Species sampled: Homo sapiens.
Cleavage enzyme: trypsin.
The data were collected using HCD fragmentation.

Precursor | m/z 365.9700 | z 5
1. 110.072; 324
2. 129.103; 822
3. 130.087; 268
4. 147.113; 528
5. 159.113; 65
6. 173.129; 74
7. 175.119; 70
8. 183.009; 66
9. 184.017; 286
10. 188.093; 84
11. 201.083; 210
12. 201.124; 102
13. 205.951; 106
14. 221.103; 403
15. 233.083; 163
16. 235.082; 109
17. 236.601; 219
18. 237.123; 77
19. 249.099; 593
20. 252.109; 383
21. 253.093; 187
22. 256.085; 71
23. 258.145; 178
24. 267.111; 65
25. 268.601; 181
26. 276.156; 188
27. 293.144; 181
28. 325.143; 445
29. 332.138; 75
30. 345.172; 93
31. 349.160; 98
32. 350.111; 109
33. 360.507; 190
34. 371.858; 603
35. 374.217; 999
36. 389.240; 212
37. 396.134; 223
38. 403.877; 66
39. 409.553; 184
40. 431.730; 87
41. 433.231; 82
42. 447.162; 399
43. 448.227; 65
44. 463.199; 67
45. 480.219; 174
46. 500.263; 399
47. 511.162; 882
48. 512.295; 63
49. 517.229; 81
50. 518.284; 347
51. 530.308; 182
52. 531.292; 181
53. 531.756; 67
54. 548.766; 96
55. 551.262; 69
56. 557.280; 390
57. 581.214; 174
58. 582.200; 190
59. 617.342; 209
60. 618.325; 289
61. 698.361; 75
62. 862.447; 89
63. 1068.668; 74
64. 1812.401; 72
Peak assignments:
147.113 y1
276.156 y2
389.240 y3
518.284 y4
374.217 y6++
862.447 y7
431.730 y7++
500.263 y8++
557.280 y9++
371.858 y9+++
409.553 y10+++
433.231 y11+++
267.111 b2
129.103 y1-H2O
130.087 y1-NH3
258.145 y2-H2O
548.766 y9-NH3++
249.099 b2-H2O
396.134 b3-H2O
511.162 b4-H2O
256.085 b4-H2O++
582.200 b5-H2O
252.109 internal NH
253.093 internal HD
480.219 internal INHD
110.072 Imm-H
Putative IDs: {"EHM[+15.9949]DAINHDTKELEK": "90%"}
Modifications: oxidation on M3; Chemical formula: C75H120N22O29S; Share of listed intensity explained: 61%; Backbone bonds with an ion: 11 of 14; Species: Homo sapiens; Measured neutral mass: 1824.814 Da; Residues the ladder does not order: E1-H2, M3-D4, T10-K11